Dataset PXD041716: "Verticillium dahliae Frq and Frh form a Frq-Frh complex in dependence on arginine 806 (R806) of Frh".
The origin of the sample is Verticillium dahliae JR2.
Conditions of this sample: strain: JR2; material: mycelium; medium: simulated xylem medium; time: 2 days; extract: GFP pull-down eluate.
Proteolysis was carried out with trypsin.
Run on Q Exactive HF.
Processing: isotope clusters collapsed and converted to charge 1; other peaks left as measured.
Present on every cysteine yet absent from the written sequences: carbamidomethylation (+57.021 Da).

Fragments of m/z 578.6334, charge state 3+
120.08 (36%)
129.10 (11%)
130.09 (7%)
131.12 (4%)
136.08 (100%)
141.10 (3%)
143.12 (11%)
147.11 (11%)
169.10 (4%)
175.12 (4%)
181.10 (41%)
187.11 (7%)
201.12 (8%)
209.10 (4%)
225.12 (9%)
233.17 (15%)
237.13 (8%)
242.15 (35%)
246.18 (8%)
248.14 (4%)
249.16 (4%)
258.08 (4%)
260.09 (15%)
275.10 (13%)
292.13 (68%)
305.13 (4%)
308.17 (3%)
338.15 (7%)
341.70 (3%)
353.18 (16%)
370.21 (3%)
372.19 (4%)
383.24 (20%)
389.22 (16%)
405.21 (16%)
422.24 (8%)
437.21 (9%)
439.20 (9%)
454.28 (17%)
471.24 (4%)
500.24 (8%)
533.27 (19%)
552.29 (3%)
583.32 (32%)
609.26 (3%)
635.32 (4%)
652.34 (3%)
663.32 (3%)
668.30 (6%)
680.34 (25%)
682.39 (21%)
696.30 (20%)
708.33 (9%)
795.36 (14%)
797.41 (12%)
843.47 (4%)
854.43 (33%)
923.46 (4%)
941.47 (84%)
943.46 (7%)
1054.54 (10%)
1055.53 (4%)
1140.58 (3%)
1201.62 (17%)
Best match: YQLQFISGDVEAHVK
Match probability: 99%
Other contenders: nothing close
Theoretical neutral mass: 1732.8784 Da | Precursor error: -0.0 ppm | Matched intensity: 74% | Bonds covered: 13 of 14 | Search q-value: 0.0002 | Source protein: AB hydrolase-1 domain-containing protein (BJF96_g9149, A0A2J8FL27) | Protein positions: 169-183 | Species: Verticillium dahliae | Measured neutral mass: 1732.878 Da
Peak labels:
m/z 147.11: y_1
m/z 246.18: y_2
m/z 383.24: y_3
m/z 454.28: y_4
m/z 583.32: y_5
m/z 682.39: y_6
m/z 341.70: y_6(2+)
m/z 797.41: y_7
m/z 854.43: y_8
m/z 941.47: y_9
m/z 471.24: y_9(2+)
m/z 1054.54: y_10
m/z 1201.62: y_11
m/z 292.13: b_2
m/z 405.21: b_3
m/z 533.27: b_4
m/z 680.34: b_5
m/z 129.10: y_1-18
m/z 130.09: y_1-17
m/z 923.46: y_9-18
m/z 275.10: b_2-17
m/z 663.32: b_5-17
m/z 652.34: a_5
m/z 201.12: internal IS
m/z 209.10: internal AH
m/z 237.13: internal HV
m/z 242.15: internal QL
m/z 260.09: internal SGD
m/z 308.17: internal AHV
m/z 338.15: internal EAH
m/z 370.21: internal QLQ
m/z 389.22: internal LQF
m/z 437.21: internal VEAH
m/z 120.08: immonium F
m/z 136.08: immonium Y